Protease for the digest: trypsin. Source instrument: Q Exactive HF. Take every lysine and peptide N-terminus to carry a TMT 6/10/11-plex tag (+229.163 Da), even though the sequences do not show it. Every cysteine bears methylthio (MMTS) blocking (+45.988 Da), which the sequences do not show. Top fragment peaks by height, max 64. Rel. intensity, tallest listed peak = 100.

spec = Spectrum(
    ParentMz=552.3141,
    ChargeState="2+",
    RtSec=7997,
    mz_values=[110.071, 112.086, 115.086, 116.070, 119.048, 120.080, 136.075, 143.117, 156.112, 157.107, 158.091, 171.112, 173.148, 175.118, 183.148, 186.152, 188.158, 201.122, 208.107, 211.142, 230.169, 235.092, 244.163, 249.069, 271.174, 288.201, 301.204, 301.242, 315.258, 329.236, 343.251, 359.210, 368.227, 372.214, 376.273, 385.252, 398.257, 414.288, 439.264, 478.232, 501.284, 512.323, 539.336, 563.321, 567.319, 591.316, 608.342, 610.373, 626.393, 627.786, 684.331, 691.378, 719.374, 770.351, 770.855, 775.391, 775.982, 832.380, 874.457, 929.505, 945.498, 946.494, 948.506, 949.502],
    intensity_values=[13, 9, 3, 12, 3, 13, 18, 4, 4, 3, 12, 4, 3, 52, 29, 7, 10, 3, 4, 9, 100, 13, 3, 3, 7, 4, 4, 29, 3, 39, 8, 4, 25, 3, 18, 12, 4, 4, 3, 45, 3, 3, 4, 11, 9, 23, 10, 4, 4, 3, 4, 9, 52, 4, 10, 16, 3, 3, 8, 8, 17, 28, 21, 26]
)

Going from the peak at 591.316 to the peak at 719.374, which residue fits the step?
Measured gap 128.058 versus residue mass 128.059: a match to glutamine (Q).

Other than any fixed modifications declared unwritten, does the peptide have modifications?
Negative.

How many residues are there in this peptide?
The peptide has 7 residues.

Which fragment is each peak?
  175.118 y1 +R
  288.201 y2 +I
  385.252 y3 +P
  626.393 y5 +LQ
  775.391 y6 +C
  329.236 b1 +V
  478.232 b2 +C
  591.316 b3 +L
  719.374 b4 +Q
  929.505 b6 +PI
  157.107 y1-H2O
  158.091 y1-NH3
  271.174 y2-NH3
  368.227 y3-NH3
  301.242 a1
  563.321 a3
  691.378 a4
  183.148 internal PI-CO
  211.142 internal PI
  112.086 immonium R-NH3
  230.169 whole tag

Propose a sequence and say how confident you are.
VCLQPIR
ID confidence: 99%
Other possibilities: none close

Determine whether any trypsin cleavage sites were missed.
No.

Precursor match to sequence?
Calculation gives m/z 552.3170, hence an error of -5.2 ppm.

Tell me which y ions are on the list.
y1, y2, y3, y5 and y6.

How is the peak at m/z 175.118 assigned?
The ion y1 accounts for m/z 175.118: the last residue (R), charge 1+.